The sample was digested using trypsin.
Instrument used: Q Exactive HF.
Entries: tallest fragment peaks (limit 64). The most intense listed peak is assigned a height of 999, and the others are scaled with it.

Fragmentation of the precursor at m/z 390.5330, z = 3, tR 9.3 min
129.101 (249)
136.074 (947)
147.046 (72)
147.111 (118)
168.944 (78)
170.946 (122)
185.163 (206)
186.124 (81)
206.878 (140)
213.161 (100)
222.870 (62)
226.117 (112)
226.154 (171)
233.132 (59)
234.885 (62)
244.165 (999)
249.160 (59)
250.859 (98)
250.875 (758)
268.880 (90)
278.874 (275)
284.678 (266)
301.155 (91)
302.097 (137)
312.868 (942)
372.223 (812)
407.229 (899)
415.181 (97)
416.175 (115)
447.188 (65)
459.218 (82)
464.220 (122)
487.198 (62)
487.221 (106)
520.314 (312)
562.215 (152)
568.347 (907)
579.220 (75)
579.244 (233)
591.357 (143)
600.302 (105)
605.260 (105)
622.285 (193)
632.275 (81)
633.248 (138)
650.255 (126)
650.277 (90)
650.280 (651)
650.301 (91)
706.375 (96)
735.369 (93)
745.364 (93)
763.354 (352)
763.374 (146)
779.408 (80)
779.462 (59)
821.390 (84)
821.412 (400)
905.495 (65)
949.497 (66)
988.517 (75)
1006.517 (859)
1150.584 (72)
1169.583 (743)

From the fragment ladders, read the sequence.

For the precursor at m/z 390.5330 in charge state 3+, the neutral mass is 1168.577 Da.

y series read C-terminus first; origin at water plus a proton (19.018):
y1 147.111: +128.093 = K
y2 244.165: +97.054 = P
y3 407.229: +163.064 = Y
y4 520.314: +113.085 = L/I
y5 591.357: +71.043 = A
y6 706.375: +115.018 = D
y7 821.412: +115.037 = D
y8 949.497: +128.085 = K
y9 1006.517: +57.020 = G
MH+ minus the last y ion: 163.07 = Y

Stepping through the b ions from the N-terminus, beginning from a proton (1.007):
b? 464.220: +463.213 = a stretch that the mass alone does not identify
b? 579.244: +115.024 = D
b? 650.277: +71.033 = A
b? 763.354: +113.077 = L/I
What remains between the final b ion and the whole peptide (MH+, less water)? 388.22 = a stretch that the mass alone does not identify

For the matched peptide, YGKDDALYPK, the calculated mass is 1168.576 Da. The mass differences alone cannot distinguish L from I.

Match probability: 99%
Fragment ions: 244.165 (y2); 136.074 (imm(Y)); 407.229 (y3); 1006.517 (y9); 1169.583 (parent); 821.412 (y7); 763.354 (b7); 520.314 (y4); 129.101 (y1-H2O); 579.244 (b5); 622.285 (a6); 226.154 (y2-H2O); 562.215 (b5-NH3); 591.357 (y5); 633.248 (b6-NH3); 302.097 (DDA internal); 464.220 (b4); 147.111 (y1); 416.175 (GKDD internal); 415.181 (DDAL internal); 706.375 (y6); 735.369 (a7); 745.364 (b7-H2O); 650.277 (b6); 186.124 (GK internal); 632.275 (b6-H2O); 988.517 (y9-H2O); 949.497 (y8); 447.188 (b4-NH3)